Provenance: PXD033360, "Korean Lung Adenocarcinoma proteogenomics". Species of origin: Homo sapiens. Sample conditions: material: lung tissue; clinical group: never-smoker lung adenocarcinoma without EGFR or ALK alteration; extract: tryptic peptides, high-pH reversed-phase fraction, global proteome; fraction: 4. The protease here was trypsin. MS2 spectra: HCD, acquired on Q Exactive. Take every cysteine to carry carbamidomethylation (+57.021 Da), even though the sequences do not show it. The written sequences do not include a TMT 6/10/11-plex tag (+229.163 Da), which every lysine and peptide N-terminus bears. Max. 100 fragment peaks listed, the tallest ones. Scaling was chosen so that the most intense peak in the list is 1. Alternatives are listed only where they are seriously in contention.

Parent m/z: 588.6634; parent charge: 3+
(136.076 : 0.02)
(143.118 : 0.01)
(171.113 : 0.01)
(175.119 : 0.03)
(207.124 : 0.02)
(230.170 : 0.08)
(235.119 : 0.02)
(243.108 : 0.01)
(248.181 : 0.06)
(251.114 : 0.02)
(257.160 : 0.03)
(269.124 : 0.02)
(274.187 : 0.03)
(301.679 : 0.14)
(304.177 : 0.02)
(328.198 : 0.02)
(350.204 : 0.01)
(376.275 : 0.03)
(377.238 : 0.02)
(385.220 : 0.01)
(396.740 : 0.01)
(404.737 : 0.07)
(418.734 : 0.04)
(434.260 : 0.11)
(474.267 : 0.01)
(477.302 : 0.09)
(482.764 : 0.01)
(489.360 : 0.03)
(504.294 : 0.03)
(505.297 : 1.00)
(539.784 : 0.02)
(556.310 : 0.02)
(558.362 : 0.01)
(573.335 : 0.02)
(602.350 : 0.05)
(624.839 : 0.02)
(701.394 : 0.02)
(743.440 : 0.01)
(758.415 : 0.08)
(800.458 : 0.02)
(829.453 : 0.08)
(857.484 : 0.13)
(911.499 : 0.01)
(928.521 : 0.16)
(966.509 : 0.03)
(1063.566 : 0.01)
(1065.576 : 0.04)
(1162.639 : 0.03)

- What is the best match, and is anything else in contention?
  * FGAPPHAGGGIGLERV 99%

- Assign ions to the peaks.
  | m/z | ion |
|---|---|
| 505.297 | b3 |
| 928.521 | y10 |
| 857.484 | y9 |
| 434.260 | b2 |
| 477.302 | a3 |
| 230.170 | cleaved tag |
| 602.350 | b4 |
| 418.734 | b6(2+) |
| 1065.576 | y11 |
| 1162.639 | y12 |
| 274.187 | y2 |
| 257.160 | y2-17 |
| 573.335 | y5 |
| 235.119 | internal PH |
| 207.124 | internal PH-28 |
| 800.458 | y8 |
| 377.238 | b1 |
| 539.784 | b10(2+) |
| 556.310 | y5-17 |
| 624.839 | b12(2+) |
| 143.118 | internal GI-28 |
| 743.440 | y7 |
| 171.113 | internal GI |
| 482.764 | b8(2+) |
| 385.220 | y3-18 |
| 243.108 | internal AGGG |
| 911.499 | y10-17 |

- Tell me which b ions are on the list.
  b1, b2, b3, b4, b6, b8, b10 and b12.

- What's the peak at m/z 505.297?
  Ion: b3. m/z: 505.297. Corresponds to the first 3 residues (FGA), charge 1+.

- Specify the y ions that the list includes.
  y2, y5, y7, y8, y9, y10, y11 and y12.